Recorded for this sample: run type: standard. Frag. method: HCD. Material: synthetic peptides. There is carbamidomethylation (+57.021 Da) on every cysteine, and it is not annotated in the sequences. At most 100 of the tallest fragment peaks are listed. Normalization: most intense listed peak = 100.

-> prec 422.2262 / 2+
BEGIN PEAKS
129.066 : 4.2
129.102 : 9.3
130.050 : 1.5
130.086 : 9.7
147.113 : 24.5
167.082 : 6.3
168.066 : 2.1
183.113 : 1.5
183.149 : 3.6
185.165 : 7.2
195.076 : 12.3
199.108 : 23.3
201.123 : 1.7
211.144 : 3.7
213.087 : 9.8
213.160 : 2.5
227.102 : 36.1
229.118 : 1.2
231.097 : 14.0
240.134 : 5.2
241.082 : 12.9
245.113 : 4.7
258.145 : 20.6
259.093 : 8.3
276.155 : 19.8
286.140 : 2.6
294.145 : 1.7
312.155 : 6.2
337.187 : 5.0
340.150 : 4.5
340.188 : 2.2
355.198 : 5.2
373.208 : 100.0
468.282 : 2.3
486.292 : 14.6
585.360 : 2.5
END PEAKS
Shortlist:
1. EEVLPEK (confidence 99%)
Mods: none
Formula: C37H62N8O14
Calculated mass: 842.4385 Da
Order not shown by the fragments: none
Fragment ions: 147.113 y1 | 276.155 y2 | 373.208 y3 | 486.292 y4 | 585.360 y5 | 259.093 b2 | 129.102 y1-H2O | 130.086 y1-NH3 | 258.145 y2-H2O | 355.198 y3-H2O | 468.282 y4-H2O | 241.082 b2-H2O | 340.150 b3-H2O | 231.097 a2 | 183.149 internal-LP-CO | 185.165 internal-VL-CO | 199.108 internal-PE-CO | 201.123 internal-EV-CO | 211.144 internal-LP | 213.160 internal-VL | 227.102 internal-PE | 229.118 internal-EV | 340.188 internal-LPE